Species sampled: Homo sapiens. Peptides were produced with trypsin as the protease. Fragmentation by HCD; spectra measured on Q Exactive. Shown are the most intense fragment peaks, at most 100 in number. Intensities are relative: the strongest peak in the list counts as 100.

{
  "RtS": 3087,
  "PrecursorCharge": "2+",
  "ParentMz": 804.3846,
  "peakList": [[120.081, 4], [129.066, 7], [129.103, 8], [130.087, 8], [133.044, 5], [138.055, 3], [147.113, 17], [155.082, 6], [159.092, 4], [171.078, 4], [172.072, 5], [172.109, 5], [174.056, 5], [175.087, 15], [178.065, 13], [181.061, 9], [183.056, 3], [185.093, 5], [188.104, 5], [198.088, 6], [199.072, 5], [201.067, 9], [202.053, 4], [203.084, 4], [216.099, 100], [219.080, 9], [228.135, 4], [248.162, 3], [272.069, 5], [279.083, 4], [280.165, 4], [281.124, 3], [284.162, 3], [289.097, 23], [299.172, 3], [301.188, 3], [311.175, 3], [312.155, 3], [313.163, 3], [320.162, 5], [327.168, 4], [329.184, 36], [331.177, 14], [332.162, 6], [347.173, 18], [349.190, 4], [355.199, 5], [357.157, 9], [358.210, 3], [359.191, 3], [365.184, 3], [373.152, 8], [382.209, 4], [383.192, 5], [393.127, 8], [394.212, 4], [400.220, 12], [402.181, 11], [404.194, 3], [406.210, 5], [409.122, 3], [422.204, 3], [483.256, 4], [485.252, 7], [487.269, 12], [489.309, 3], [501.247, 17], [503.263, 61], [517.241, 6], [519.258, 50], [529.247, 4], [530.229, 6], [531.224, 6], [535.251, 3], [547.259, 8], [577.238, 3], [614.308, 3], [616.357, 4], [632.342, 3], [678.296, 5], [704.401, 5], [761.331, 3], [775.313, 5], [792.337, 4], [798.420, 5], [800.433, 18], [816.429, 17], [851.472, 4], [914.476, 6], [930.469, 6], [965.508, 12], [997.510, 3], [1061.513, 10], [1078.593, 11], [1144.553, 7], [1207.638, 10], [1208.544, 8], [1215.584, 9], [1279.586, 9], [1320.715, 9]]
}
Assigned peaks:
mz,ion
129.103,y1-H2O
130.087,y1-NH3
147.113,y1
155.082,int. PG
159.092,imm. W
185.093,int. PS
188.104,a2
198.088,b2-H2O
199.072,b2-NH3
216.099,b2
219.080,int. AM(+15.99)
228.135,int. NL
279.083,int. M(+15.99)M
299.172,int. NLA
301.188,a3
311.175,b3-H2O
312.155,b3-NH3
329.184,b3
332.162,int. LAM(+15.99)
347.173,y2-H2O
355.199,int. SLPG
365.184,y2
373.152,int. PGW(+31.99)
382.209,b4-H2O
383.192,b4-NH3
393.127,int. M(+15.99)MN
400.220,b4
404.194,y3-H2O
422.204,y3
483.256,b5-CH4SO
501.247,y4-H2O
519.258,y4
529.247,b5-H2O
530.229,b5-NH3
547.259,b5
632.342,y5
678.296,b6
775.313,b7-NH3
792.337,b7
798.420,y7-H2O
816.429,y7
930.469,y8
1061.513,y9
1144.553,y10-CH4SO
1208.544,y10
1215.584,y11-CH4SO
1279.586,y11
Rank 1: TNLAM(+15.99)MNPSLPGW(+31.99)K
Match confidence: 0.90
Alternative assignments: nothing close
Elemental formula: C69H110N18O22S2
Monoisotopic mass: 1606.7483 Da
Error: +3.9 ppm
Intensity explained: 55%
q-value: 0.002
From protein: Phosphoenolpyruvate carboxykinase, cytosolic [GTP] (PCK1, P35558)
Position in protein: 291-304
Species: Homo sapiens
Order taken from the database: T1-N2, P8-S9